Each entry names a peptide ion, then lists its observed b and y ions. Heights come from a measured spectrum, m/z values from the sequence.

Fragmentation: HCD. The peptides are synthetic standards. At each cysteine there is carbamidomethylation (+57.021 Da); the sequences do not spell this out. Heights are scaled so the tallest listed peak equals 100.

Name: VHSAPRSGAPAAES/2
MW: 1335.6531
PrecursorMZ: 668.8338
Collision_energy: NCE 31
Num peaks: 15
235.09 6 y2
237.13 97 b2
324.17 14 b3
474.22 18 y5
480.75 8 b10++
516.27 21 b11++
551.79 35 b12++
616.31 39 b13++
619.30 32 y13++
863.45 29 b9
942.46 20 y10
1013.50 14 y11
1031.54 8 b11
1100.53 100 y12
1102.58 19 b12

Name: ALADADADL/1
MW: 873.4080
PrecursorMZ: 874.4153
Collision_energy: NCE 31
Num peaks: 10
185.13 94 b2
247.13 21 y2
256.17 49 b3
371.19 100 b4
433.19 9 y4
442.23 49 b5
504.23 10 y5
557.26 63 b6
628.29 21 b7
743.32 19 b8

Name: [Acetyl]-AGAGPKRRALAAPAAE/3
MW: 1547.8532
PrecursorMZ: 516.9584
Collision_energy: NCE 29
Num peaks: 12
148.06 66 y1
171.08 2 b2
219.10 28 y2
242.11 1 b3
387.19 2 y4
546.33 3 b11++
581.84 46 b12++
630.37 8 b13++
654.38 1 y13++
665.89 100 b14++
701.41 54 b15++
718.41 4 y15++

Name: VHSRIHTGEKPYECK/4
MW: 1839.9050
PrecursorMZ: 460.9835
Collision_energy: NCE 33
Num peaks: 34
147.11 18 y1
237.13 63 b2
240.64 4 b4++
244.14 4 b6+++
307.14 73 y2
348.65 81 y5++
365.71 13 b6++
382.54 4 b10+++
412.70 6 y6++
414.89 4 b11+++
416.23 5 b7++
416.86 1 y10+++
444.74 8 b8++
469.25 3 b12+++
480.27 6 b4
505.73 6 y8++
506.59 4 y12+++
509.26 22 b9++
512.26 4 b13+++
535.60 90 y13+++
556.26 20 y9++
565.61 4 b14+++
573.31 11 b10++
581.29 53 y14+++
593.35 8 b5
599.25 58 y4
624.79 6 y10++
696.30 100 y5
730.41 9 b6
759.38 3 y12++
802.90 4 y13++
824.40 5 y6
1010.46 5 y8
1017.52 8 b9

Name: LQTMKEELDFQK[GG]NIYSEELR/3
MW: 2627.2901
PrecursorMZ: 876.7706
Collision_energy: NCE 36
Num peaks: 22
175.12 18 y1
242.15 28 b2
288.20 25 y2
343.20 13 b3
417.25 13 y3
474.24 3 b4
546.29 9 y4
602.33 2 b5
633.32 42 y5
731.38 6 b6
796.38 100 y6
860.42 12 b7
909.47 41 y7
973.50 7 b8
1023.51 62 y8
1088.53 15 b9
1235.60 4 b10
1265.65 27 y9
1363.66 4 b11
1393.71 5 y10
1540.78 3 y11
1655.80 4 y12

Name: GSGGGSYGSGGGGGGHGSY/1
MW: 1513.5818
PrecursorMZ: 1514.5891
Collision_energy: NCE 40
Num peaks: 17
145.06 12 b2
182.08 13 y1
202.08 12 b3
259.10 27 b4
316.13 18 b5
463.19 100 y4
520.22 36 y5
577.24 26 y6
623.24 7 b8
634.26 27 y7
691.28 33 y8
748.30 29 y9
805.32 32 y10
892.35 17 y11
949.38 26 y12
1112.44 7 y13
1189.46 8 b16

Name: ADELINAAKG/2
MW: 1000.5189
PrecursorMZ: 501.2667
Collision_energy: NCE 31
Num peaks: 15
187.07 80 b2
204.13 32 y2
275.17 20 y3
287.17 5 y6++
316.11 79 b3
346.21 18 y4
408.23 2 y8++
429.20 32 b4
460.25 76 y5
542.28 5 b5
573.34 100 y6
686.42 56 y7
727.36 3 b7
815.46 44 y8
930.49 12 y9